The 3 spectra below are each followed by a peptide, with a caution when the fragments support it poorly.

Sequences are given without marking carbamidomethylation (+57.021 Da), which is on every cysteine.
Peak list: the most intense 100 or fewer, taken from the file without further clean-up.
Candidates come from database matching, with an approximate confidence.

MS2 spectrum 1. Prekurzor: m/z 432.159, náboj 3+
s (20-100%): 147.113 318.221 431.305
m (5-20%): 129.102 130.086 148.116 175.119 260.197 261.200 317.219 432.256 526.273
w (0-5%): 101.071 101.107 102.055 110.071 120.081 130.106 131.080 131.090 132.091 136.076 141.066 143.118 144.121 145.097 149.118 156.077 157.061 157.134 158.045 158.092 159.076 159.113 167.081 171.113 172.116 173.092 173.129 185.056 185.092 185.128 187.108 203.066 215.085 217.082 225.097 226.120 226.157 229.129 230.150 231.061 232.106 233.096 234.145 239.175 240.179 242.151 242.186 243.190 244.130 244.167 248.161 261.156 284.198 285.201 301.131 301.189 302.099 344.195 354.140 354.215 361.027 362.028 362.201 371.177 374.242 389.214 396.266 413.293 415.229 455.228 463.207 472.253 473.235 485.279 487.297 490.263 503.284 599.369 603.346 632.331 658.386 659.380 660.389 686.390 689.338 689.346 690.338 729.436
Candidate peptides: unidentified

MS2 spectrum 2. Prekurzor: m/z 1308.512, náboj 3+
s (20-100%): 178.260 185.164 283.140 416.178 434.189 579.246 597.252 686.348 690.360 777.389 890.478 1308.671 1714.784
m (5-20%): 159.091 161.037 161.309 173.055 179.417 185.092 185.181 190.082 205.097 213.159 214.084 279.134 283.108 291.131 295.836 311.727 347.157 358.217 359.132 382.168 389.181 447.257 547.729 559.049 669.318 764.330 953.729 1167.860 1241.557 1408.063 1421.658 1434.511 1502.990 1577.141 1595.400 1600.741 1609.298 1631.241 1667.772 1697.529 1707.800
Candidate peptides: no peptide assigned

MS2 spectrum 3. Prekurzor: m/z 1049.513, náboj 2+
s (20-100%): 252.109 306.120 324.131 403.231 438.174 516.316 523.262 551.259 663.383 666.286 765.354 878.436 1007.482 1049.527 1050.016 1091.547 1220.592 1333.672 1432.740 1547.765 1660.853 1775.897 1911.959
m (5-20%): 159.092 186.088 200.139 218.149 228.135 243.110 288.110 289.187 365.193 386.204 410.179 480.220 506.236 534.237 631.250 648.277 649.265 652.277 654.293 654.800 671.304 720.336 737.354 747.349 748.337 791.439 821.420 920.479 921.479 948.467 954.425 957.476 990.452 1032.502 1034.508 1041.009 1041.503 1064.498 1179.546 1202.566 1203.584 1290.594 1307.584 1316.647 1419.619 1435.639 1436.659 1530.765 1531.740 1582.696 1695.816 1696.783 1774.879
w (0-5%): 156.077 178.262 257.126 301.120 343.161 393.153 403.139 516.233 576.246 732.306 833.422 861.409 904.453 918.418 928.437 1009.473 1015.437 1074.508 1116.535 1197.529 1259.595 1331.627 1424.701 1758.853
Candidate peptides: unassigned

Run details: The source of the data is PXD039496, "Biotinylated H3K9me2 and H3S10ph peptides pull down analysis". Species sampled: Mus musculus. Mouse spermatogonial stem cells were differentiated in vitro for 48 h by co-culture with testicular somatic cells, and lysates were used for pull-down with biotinylated histone H3 peptides. Unmodified H3, H3K9me2 and H3S10ph peptide baits (three replicates each) were compared to identify modification-specific binding proteins. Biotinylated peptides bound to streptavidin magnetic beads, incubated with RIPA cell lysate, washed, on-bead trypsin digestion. The proteins underwent trypsin digestion. Acquired on Orbitrap Fusion Lumos. Fragment m/z values are singly charged equivalents where a charge could be assigned, and as recorded otherwise.